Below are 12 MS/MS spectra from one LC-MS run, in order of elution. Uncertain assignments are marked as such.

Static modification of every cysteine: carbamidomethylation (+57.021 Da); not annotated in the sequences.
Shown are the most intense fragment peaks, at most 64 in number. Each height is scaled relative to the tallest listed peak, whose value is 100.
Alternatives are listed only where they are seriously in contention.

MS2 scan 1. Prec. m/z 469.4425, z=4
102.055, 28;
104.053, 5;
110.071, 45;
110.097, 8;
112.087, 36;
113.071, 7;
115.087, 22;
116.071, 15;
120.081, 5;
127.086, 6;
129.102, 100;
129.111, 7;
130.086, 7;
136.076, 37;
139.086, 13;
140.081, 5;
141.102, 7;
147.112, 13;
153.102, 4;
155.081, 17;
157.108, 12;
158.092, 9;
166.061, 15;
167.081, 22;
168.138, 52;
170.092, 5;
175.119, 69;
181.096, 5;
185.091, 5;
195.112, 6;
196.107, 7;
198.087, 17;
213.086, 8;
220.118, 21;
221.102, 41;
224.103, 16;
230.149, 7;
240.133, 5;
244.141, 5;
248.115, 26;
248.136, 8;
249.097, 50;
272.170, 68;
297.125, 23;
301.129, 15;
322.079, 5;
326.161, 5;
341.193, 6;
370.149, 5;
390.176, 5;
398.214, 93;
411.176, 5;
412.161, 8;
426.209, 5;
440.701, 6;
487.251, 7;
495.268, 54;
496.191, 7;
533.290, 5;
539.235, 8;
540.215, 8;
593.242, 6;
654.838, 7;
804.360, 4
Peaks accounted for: 175.12 is y1 +R, 272.17 is y2 +P, 496.19 is y4 +GS[Phospho], 593.24 is y5 +P, 297.13 is y5²⁺, 157.11 is y1-H2O, 158.09 is y1-NH3, 341.19 is y3-H3PO4, 398.21 is y4-H3PO4, 495.27 is y5-H3PO4, 248.14 is y5-H3PO4²⁺, 248.12 is b2-H2O, 249.10 is b2-NH3, 411.18 is b3-H2O, 412.16 is b3-NH3, 539.24 is b4-H2O, 540.22 is b4-NH3, 127.09 is int PG-CO, 155.08 is int PG, 301.13 is int HY, 322.08 is int PGS[Phospho], 487.25 is int QKET, 102.06 is imm E, 110.07 is imm H, 112.09 is imm R-NH3, 129.11 is imm R, 136.08 is imm Y
Top hit: QHYQKETES[Phospho]APGS[Phospho]PR
Confidence: medium, 65%
Not ruled out: QHYQKET[Phospho]ESAPGS[Phospho]PR, very low, 25%
The peaks do not settle the modification site.
Source protein: La-related protein 1 (LARP1, Q6PKG0)
Residues: 509-523
Organism: Homo sapiens

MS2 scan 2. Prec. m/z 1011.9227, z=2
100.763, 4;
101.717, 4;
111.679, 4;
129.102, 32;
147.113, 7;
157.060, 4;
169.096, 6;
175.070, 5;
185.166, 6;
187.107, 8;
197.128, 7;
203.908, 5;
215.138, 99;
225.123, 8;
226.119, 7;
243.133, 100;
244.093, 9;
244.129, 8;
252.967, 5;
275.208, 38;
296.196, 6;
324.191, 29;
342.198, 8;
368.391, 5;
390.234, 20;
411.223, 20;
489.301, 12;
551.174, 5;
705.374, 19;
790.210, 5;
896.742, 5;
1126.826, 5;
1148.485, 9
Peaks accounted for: 147.11 is y1 +K, 275.21 is y2 +K, 390.23 is y3 +D, 489.30 is y4 +V, 705.37 is y6 +SE, 243.13 is b2 +EL, 342.20 is b3 +V, 129.10 is y1-H2O, 225.12 is b2-H2O, 324.19 is b3-H2O, 411.22 is b4-H2O, 215.14 is a2, 157.06 is int SS-H2O, 169.10 is int VS-H2O, 175.07 is int SS, 187.11 is int VS, 244.13 is int DK
Top hit: ELVSSSSSGSDS[Phospho]DSEVDKK
Confidence: very low, 30%
Not ruled out: ELVSSSSSGS[Phospho]DSDSEVDKK, very low, 30%; ELVSSSSS[Phospho]GSDSDSEVDKK, very low, 10%; ELVSSSS[Phospho]SGSDSDSEVDKK, very low, 10%
The peaks do not settle the modification site.

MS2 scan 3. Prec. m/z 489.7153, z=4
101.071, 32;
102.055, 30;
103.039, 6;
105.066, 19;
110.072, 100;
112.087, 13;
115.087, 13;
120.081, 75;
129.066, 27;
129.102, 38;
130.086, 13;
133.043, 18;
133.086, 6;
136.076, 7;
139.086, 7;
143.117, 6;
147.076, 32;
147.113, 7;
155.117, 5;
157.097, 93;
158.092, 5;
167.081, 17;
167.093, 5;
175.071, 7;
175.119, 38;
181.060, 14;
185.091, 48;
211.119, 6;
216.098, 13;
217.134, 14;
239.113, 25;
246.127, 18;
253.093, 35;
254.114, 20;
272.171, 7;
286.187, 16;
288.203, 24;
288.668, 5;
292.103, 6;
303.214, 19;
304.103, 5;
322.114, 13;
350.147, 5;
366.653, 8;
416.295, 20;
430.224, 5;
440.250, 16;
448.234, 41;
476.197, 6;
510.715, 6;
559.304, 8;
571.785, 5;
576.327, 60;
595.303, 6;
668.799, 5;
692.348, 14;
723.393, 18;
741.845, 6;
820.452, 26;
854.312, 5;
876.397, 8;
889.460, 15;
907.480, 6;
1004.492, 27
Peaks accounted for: 147.11 is y1 +K, 303.21 is y2 +R, 416.30 is y3 +L, 576.33 is y4 +C, 288.67 is y4²⁺, 723.39 is y5 +F, 820.45 is y6 +P, 907.48 is y7 +S, 129.10 is y1-H2O, 130.09 is y1-NH3, 286.19 is y2-NH3, 559.30 is y4-NH3, 889.46 is y7-H2O, 1004.49 is y8-H2O, 167.08 is b2-H3PO4, 254.11 is b3-H3PO4, 476.20 is b9-H3PO4²⁺, 430.22 is int CLR, 101.07 is imm Q, 102.06 is imm E, 110.07 is imm H, 112.09 is imm R-NH3, 120.08 is imm F, 133.04 is imm C(cam)
Top hit: S[Phospho]PSSQETHDSPFCLRK
Confidence: low, 45%
Not ruled out: SPSSQETHDS[Phospho]PFCLRK, very low, 20%; SPSS[Phospho]QETHDSPFCLRK, very low, 10%; SPSSQET[Phospho]HDSPFCLRK, very low, 10%
The peaks do not settle the modification site.
Source protein: DEP domain-containing mTOR-interacting protein (DEPTOR, Q8TB45)
Residues: 235-250
Organism: Homo sapiens

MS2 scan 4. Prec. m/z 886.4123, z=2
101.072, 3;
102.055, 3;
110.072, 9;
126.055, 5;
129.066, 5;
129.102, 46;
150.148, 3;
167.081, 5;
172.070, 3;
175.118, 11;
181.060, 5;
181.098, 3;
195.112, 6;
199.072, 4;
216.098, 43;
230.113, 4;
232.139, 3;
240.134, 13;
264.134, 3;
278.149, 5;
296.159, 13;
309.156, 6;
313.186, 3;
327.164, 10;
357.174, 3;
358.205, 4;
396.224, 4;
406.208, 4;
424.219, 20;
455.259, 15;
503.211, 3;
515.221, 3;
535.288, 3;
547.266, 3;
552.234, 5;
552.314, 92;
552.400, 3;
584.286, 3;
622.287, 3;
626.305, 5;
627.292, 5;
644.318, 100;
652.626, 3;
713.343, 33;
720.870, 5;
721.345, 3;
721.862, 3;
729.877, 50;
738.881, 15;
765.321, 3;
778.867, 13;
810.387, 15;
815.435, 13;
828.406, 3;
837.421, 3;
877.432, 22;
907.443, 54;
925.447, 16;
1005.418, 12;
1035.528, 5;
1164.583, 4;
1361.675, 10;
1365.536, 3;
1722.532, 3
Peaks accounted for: 175.12 is y1 +R, 232.14 is y2 +G, 547.27 is y5 +PMS, 644.32 is y6 +P, 1005.42 is y9 +PPS[Phospho], 503.21 is y9²⁺, 778.87 is y14²⁺, 216.10 is b2 +TN, 626.31 is y6-H2O, 627.29 is y6-NH3, 713.34 is y7-H3PO4, 810.39 is y8-H3PO4, 907.44 is y9-H3PO4, 1035.53 is y10-H3PO4, 729.88 is y14-H3PO4²⁺, 199.07 is b2-NH3, 622.29 is b6-NH3, 424.22 is b8-NH3²⁺, 721.86 is b14-H3PO4²⁺, 837.42 is p-H3PO4²⁺, 195.11 is int PP, 230.11 is int TQ, 278.15 is int PPT-H2O, 296.16 is int PPT, 309.16 is int NPP, 327.16 is int PTQ, 358.21 is int TQK, 455.26 is int PTQK, 552.31 is int PPTQK, 101.07 is imm Q
Top hit: TNPPTQKPPS[Phospho]PPMSGR
Confidence: high, 99%
Not ruled out: none
Formula: C72H119N22O26PS
Source protein: Abl interactor 1 (ABI1, Q8IZP0)
Residues: 174-189
Organism: Homo sapiens

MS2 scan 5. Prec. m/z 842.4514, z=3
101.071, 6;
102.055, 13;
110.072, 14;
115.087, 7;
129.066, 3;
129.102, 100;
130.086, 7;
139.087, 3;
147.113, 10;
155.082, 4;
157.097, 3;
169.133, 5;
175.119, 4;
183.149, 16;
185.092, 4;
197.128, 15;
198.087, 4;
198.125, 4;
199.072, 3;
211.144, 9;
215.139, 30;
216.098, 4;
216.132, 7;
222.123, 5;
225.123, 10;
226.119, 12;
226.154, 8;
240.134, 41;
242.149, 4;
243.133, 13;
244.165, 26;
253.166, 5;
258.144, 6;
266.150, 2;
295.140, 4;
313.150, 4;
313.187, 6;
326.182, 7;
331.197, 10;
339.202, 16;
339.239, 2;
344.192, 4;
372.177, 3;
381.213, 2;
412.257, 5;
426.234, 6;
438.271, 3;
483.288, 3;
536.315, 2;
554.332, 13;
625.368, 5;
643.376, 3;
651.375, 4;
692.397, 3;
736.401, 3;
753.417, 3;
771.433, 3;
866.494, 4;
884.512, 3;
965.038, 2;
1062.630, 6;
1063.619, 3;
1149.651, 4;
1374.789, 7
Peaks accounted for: 147.11 is y1 +K, 244.17 is y2 +P, 243.13 is b2 +EL, 372.18 is b3 +E, 129.10 is y1-H2O, 130.09 is y1-NH3, 226.15 is y2-H2O, 313.19 is y3-H3PO4, 157.10 is y3-H3PO4²⁺, 412.26 is y4-H3PO4, 483.29 is y5-H3PO4, 242.15 is y5-H3PO4²⁺, 554.33 is y6-H3PO4, 625.37 is y7-H3PO4, 753.42 is y8-H3PO4, 866.49 is y9-H3PO4, 1062.63 is y11-H3PO4, 1149.65 is y12-H3PO4, 1374.79 is y14-H3PO4, 225.12 is b2-H2O, 692.40 is b6-H2O, 102.06 is a1, 215.14 is a2, 295.14 is int PQS-H2O, 313.15 is int PQS, 326.18 is int QSK-H2O, 339.20 is int PIQ, 339.24 is int KPI, 344.19 is int QSK, 426.23 is int PIQS, 438.27 is int PVIQ, 101.07 is imm Q
Top hit: ELEKPIQSKPQSPVIQAAAVS[Phospho]PK
Confidence: medium, 70%
Not ruled out: ELEKPIQSKPQS[Phospho]PVIQAAAVSPK, very low, 30%
The peaks do not settle the modification site.
Source protein: Brefeldin A-inhibited guanine nucleotide-exchange protein 2 (ARFGEF2, Q9Y6D5)
Residues: 207-229
Organism: Homo sapiens

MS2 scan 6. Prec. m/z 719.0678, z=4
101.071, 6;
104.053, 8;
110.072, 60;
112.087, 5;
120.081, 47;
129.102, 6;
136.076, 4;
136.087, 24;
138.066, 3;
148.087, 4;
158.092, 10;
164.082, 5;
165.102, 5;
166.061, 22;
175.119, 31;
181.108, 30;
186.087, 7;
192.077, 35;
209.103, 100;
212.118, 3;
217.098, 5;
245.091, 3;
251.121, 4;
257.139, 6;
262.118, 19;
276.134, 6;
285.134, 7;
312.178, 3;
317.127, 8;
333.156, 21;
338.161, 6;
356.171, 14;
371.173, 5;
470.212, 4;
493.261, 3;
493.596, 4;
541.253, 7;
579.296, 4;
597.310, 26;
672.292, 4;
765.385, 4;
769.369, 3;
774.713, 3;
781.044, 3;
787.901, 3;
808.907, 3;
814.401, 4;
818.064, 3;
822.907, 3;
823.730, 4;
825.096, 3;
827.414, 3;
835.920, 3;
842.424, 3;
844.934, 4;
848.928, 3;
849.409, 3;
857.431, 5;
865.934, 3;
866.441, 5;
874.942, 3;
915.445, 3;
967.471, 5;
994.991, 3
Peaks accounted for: 175.12 is y1 +R, 312.18 is y2 +H, 597.31 is y5 +PTS, 209.10 is b2 +AH, 356.17 is b3 +F, 470.21 is b4 +N, 541.25 is b5 +A, 672.29 is b6 +M, 158.09 is y1-NH3, 579.30 is y5-H2O, 967.47 is y9-H3PO4, 338.16 is b3-H2O, 181.11 is a2, 186.09 is int NA, 257.14 is int HF-CO, 262.12 is int FN, 276.13 is int FQ, 285.13 is int HF, 317.13 is int NAM, 333.16 is int FNA, 101.07 is imm Q, 104.05 is imm M, 110.07 is imm H, 112.09 is imm R-NH3, 120.08 is imm F
Top hit: AHFNAMFQPSS[Phospho]PTRRPGFS[Phospho]PTSHR
Confidence: low, 60%
Not ruled out: AHFNAMFQPS[Phospho]SPTRRPGFS[Phospho]PTSHR, very low, 20%; AHFNAMFQPSSPT[Phospho]RRPGFS[Phospho]PTSHR, very low, 5%
The peaks do not settle the modification site.
Source protein: General transcription factor 3C polypeptide 2 (GTF3C2, Q8WUA4)
Residues: 883-906
Organism: Homo sapiens

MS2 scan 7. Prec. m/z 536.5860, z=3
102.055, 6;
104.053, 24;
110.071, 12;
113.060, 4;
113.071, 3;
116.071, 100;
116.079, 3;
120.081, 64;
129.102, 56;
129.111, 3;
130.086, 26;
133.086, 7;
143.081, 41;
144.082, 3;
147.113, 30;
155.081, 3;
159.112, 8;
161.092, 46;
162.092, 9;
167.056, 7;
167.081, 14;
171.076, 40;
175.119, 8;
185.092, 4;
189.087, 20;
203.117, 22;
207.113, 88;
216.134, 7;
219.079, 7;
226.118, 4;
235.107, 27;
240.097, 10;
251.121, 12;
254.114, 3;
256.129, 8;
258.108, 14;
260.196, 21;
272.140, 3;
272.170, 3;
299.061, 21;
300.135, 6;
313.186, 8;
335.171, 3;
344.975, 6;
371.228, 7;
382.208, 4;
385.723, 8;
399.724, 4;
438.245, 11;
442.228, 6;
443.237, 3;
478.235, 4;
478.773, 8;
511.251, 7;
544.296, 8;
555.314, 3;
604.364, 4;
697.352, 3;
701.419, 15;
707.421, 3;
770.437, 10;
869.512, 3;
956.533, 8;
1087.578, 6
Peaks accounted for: 147.11 is y1 +K, 260.20 is y2 +I, 604.36 is y5 +SKE, 701.42 is y6 +P, 189.09 is b2 +ST, 129.10 is y1-H2O, 130.09 is y1-NH3, 371.23 is y3-H2O, 770.44 is y7-H3PO4, 385.72 is y7-H3PO4²⁺, 869.51 is y8-H3PO4, 956.53 is y9-H3PO4, 478.77 is y9-H3PO4²⁺, 1087.58 is y10-H3PO4, 544.30 is y10-H3PO4²⁺, 171.08 is b2-H2O, 258.11 is b3-H2O, 161.09 is a2, 313.19 is int PSK, 442.23 is int PSKE, 555.31 is int PSKEI, 102.06 is imm E, 104.05 is imm M, 120.08 is imm F
Top hit: STSFMSVS[Phospho]PSKEIK
Confidence: fairly high, 95%
Not ruled out: none
Formula: C66H111N16O26PS
Source protein: DEP domain-containing mTOR-interacting protein (DEPTOR, Q8TB45)
Residues: 258-271
Organism: Homo sapiens

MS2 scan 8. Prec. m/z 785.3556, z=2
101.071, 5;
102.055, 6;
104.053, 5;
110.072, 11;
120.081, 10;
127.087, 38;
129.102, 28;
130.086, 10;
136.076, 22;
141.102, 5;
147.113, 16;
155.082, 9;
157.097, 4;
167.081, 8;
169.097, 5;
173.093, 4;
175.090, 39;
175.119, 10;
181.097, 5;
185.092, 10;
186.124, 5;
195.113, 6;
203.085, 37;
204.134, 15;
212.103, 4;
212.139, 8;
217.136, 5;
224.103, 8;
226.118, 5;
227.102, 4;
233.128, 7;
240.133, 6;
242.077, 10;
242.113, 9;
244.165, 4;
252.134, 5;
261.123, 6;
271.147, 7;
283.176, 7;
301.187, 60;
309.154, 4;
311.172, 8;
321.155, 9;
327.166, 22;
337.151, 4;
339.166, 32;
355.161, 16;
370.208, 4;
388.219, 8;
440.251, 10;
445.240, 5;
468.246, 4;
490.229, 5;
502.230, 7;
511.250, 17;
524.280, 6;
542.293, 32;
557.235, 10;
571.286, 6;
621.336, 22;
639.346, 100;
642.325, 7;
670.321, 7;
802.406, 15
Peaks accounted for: 147.11 is y1 +K, 204.13 is y2 +G, 301.19 is y3 +P, 388.22 is y4 +S, 445.24 is y5 +G, 542.29 is y6 +P, 639.35 is y7 +P, 802.41 is y8 +Y, 203.09 is b2 +AM, 129.10 is y1-H2O, 130.09 is y1-NH3, 186.12 is y2-H2O, 283.18 is y3-H2O, 370.21 is y4-H2O, 524.28 is y6-H2O, 621.34 is y7-H2O, 311.17 is y7-H2O²⁺, 557.24 is b6-H3PO4, 670.32 is b7-H3PO4, 175.09 is a2, 127.09 is int PG-CO, 155.08 is int PG, 157.10 is int SP-CO, 167.08 is int SP-H2O, 185.09 is int SP, 195.11 is int PP, 224.10 is int PGS-H2O, 233.13 is int YP-CO, 242.11 is int PGS, 252.13 is int PPG, 261.12 is int YP, 339.17 is int PPGS, 104.05 is imm M, 136.08 is imm Y
Top hit: AMLDS[Phospho]GIYPPGSPGK
Confidence: high, 99%
Not ruled out: none
Formula: C66H105N16O24PS
Source protein: SNARE-associated protein Snapin (SNAPIN, O95295)
Residues: 122-136
Organism: Homo sapiens

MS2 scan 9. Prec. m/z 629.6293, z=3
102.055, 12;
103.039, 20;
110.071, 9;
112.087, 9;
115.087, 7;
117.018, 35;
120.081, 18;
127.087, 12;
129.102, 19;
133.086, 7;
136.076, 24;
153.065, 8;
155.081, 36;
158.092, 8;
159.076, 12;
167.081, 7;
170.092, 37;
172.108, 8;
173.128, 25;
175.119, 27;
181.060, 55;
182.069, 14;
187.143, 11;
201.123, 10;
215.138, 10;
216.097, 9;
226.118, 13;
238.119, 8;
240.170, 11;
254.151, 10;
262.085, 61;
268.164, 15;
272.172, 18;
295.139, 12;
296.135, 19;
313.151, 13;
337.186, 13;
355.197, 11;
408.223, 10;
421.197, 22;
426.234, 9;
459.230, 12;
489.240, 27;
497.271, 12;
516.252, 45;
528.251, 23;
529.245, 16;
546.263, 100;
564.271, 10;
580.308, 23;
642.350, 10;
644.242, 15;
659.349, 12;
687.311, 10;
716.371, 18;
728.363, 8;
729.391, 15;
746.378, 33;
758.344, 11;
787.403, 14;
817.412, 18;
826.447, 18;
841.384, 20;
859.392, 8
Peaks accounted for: 175.12 is y1 +R, 644.24 is y6, 262.09 is b2 +NM[Oxidation], 529.25 is b5 +PGL, 687.31 is b7 +SA, 758.34 is b8 +A, 859.39 is b9 +T, 158.09 is y1-NH3, 489.24 is y5-H3PO4, 546.26 is y6-H3PO4, 659.35 is y7-H3PO4, 746.38 is y8-H3PO4, 817.41 is y9-H3PO4, 295.14 is b3-CH4SO, 841.38 is b9-H2O, 216.10 is int GGT, 268.16 is int PGL, 355.20 is int PGLS, 426.23 is int PGLSA, 497.27 is int PGLSAA, 112.09 is imm R-NH3
Top hit: NM[Oxidation]PGLSAATLASLGGTSS[Phospho]R
Confidence: low, 40%
Not ruled out: NM[Oxidation]PGLSAATLASLGGTS[Phospho]SR, very low, 35%; NM[Oxidation]PGLSAATLASLGGT[Phospho]SSR, very low, 25%
The peaks do not settle the modification site.
Source protein: Leucine-rich repeat flightless-interacting protein 1 (LRRFIP1, Q32MZ4)
Residues: 99-117
Organism: Homo sapiens

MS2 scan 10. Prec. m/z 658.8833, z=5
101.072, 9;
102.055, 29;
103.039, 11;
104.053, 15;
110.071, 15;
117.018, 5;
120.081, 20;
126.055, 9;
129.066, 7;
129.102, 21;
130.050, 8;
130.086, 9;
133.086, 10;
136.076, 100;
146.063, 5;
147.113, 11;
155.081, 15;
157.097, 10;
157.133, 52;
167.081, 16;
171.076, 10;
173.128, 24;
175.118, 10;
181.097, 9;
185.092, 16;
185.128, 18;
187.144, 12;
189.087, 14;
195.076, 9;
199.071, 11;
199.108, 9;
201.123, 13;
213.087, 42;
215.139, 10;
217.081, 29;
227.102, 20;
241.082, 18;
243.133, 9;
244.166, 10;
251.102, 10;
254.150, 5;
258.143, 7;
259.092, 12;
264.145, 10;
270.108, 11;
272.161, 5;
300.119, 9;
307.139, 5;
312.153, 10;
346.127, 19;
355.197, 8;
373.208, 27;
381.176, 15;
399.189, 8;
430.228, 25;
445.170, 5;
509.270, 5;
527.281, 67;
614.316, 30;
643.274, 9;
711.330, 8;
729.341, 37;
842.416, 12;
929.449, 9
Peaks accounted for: 147.11 is y1 +K, 373.21 is y3 +PE, 430.23 is y4 +G, 527.28 is y5 +P, 264.15 is y5²⁺, 614.32 is y6 +S, 729.34 is y7 +D, 842.42 is y8 +L, 929.45 is y9 +S, 185.13 is b2 +AL, 272.16 is b3 +S, 129.10 is y1-H2O, 130.09 is y1-NH3, 258.14 is y2-H2O, 355.20 is y3-H2O, 509.27 is y5-H2O, 711.33 is y7-H2O, 254.15 is b3-H2O, 643.27 is b6-H2O, 157.13 is a2, 244.17 is a3, 155.08 is int PG, 157.10 is int SP-CO, 167.08 is int SP-H2O, 171.08 is int TS-H2O, 173.13 is int LS-CO, 181.10 is int PT-H2O, 185.09 is int SP, 187.14 is int TL-CO, 189.09 is int TS, 199.07 is int SE-H2O, 199.11 is int PT, 201.12 is int LS, 213.09 is int PD, 215.14 is int TL, 217.08 is int SE, 227.10 is int PE, 241.08 is int EE-H2O, 243.13 is int LE, 251.10 is int YS, 259.09 is int EE, 300.12 is int SPD, 346.13 is int SEE, 381.18 is int PGPE, 102.06 is imm E, 104.05 is imm M, 136.08 is imm Y
Top hit: ALSEEMADTLEEGSAS[Phospho]PTSPDYSLDSPGPEK
Confidence: very low, 30%
Not ruled out: ALSEEMADTLEEGSASPTS[Phospho]PDYSLDSPGPEK, very low, 25%; ALSEEMADTLEEGS[Phospho]ASPTSPDYSLDSPGPEK, very low, 10%; ALSEEMADT[Phospho]LEEGSASPTSPDYSLDSPGPEK, very low, 5%
The peaks do not settle the modification site.

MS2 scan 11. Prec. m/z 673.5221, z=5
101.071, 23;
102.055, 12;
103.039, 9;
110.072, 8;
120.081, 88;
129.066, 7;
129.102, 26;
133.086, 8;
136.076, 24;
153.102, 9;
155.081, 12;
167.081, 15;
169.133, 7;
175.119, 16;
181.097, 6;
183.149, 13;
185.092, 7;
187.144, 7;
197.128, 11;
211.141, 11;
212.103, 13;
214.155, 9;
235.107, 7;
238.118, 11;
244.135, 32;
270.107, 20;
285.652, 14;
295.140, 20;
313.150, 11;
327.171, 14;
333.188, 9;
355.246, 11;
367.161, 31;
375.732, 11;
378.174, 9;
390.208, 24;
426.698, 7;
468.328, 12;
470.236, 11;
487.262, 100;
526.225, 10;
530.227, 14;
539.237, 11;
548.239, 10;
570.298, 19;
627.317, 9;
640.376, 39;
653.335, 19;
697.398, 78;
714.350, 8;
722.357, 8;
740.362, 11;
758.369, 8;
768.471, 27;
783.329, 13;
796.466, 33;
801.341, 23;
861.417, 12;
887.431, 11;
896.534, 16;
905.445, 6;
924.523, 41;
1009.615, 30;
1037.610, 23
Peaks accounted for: 175.12 is y1 +R, 333.19 is y3 +GT, 390.21 is y4 +G, 487.26 is y5 +P, 244.14 is y5²⁺, 355.25 is b3 +RVV, 468.33 is b4 +L, 640.38 is b6 +GD, 697.40 is b7 +G, 796.47 is b8 +V, 924.52 is b9 +Q, 1037.61 is b10 +L, 470.24 is y5-NH3, 570.30 is y6-H3PO4, 285.65 is y6-H3PO4²⁺, 905.45 is y9-H3PO4, 120.08 is b2-NH3²⁺, 768.47 is a8, 896.53 is a9, 1009.62 is a10, 155.08 is int PG, 212.10 is int PGG, 235.11 is int FS, 270.11 is int PGD, 313.15 is int PGGT, 367.16 is int PPGD, 530.23 is int PPGDY, 101.07 is imm Q, 136.08 is imm Y
Top hit: RVVLGDGVQLPPGDYSTT[Phospho]PGGTLFSTT[Phospho]PGGTR
Confidence: very low, 30%
Not ruled out: RVVLGDGVQLPPGDYSTTPGGT[Phospho]LFSTT[Phospho]PGGTR, very low, 15%; RVVLGDGVQLPPGDYS[Phospho]TTPGGTLFSTT[Phospho]PGGTR, very low, 15%; RVVLGDGVQLPPGDY[Phospho]STTPGGTLFSTT[Phospho]PGGTR, very low, 10%
The peaks do not settle the modification site.

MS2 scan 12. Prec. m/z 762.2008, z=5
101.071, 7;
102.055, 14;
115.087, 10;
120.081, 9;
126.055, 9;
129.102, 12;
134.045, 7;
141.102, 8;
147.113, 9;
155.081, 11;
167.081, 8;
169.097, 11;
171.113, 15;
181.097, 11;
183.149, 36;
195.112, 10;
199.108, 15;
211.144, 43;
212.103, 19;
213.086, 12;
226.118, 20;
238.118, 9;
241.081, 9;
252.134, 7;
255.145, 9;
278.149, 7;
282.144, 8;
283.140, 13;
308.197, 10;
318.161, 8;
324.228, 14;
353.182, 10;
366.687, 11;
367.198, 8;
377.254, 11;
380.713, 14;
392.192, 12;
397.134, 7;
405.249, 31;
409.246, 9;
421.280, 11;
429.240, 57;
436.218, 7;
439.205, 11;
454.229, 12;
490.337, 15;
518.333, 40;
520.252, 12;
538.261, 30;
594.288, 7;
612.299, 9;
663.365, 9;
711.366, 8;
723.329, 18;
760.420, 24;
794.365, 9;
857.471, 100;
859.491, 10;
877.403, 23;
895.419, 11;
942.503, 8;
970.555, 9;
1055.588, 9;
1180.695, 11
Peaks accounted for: 147.11 is y1 +K, 663.37 is y7, 760.42 is y8 +P, 380.71 is y8²⁺, 857.47 is y9 +P, 429.24 is y9²⁺, 970.56 is y10 +L, 1180.70 is y12 +PL, 129.10 is y1-H2O, 238.12 is b3-H3PO4, 538.26 is b6-H3PO4, 942.50 is b10-H3PO4, 1055.59 is b11-H3PO4, 212.10 is int GGP, 226.12 is int GPA, 282.14 is int PPS, 283.14 is int GGPA, 308.20 is int PPL, 324.23 is int PLL, 353.18 is int PPSA, 367.20 is int PAPT, 405.25 is int PPPL, 409.25 is int PTPL, 421.28 is int PPLL, 454.23 is int PPSAT, 518.33 is int PPPLL, 101.07 is imm Q
Top hit: AS[Phospho]PATQPPPLLPPSATGPDATVGGPAPTPLLPPSATASVK
Confidence: medium, 65%
Not ruled out: ASPAT[Phospho]QPPPLLPPSATGPDATVGGPAPTPLLPPSATASVK, very low, 20%
The peaks do not settle the modification site.
Source protein: KH domain-containing, RNA-binding, signal transduction-associated protein 1 (KHDRBS1, Q07666)
Residues: 57-96
Organism: Homo sapiens

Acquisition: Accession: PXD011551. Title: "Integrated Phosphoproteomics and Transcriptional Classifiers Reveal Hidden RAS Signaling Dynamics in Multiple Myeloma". The analysed material came from Homo sapiens. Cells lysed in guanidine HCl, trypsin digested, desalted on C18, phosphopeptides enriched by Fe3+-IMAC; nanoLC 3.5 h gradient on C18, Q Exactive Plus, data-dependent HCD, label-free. Protease used: trypsin. Recorded with HCD fragmentation (instrument: Q Exactive Plus).